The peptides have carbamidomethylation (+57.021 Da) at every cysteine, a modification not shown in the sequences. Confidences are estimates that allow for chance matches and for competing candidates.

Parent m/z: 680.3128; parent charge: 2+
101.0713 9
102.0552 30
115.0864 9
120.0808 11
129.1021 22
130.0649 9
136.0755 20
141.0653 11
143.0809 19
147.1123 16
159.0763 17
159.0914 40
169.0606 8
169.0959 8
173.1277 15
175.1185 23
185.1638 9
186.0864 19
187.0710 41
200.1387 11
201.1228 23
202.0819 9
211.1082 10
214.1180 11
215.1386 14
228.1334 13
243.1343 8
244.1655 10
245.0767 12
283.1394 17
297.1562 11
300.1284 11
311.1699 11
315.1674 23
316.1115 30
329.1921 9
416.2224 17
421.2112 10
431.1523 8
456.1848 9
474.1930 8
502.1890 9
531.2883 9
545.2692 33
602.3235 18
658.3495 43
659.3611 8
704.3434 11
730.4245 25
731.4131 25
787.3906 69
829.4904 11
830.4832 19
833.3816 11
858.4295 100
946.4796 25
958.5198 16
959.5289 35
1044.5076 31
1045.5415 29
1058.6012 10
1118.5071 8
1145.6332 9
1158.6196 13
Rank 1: ADEWAELESGPR, 99%
PTMs: none; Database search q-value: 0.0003; Observed mass: 1358.611 Da; Residues the ladder does not order: A1-D2, G10-P11
Explained peaks: y8 at 858.4295; y7 at 787.3906; y6 at 658.3495; b2 at 187.0710; imm. W at 159.0914; y5 at 545.2692; y9 at 1044.5076; b3 at 316.1115; imm. E at 102.0552; y1 at 175.1185; a2 at 159.0763; y4 at 416.2224; internal EL-CO at 215.1386; internal DE at 245.0767; b4 at 502.1890; y3 at 329.1921; internal EL at 243.1343; b2-H2O at 169.0606; a4 at 474.1930; internal DEW at 431.1523

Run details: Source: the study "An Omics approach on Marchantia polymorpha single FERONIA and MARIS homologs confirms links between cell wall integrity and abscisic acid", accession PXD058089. Organism(s): Marchantia polymorpha. Conditions of this sample: run type: fraction series; material: thallus with rhizoids; pooled conditions: Tak-1, Tak-2, Mpfer-1, Mpmri-1; extract: strong cation exchange fractionation; fraction: SCX fraction 5. Protease used: trypsin. Fragment spectra were generated by HCD and measured on Q Exactive Plus.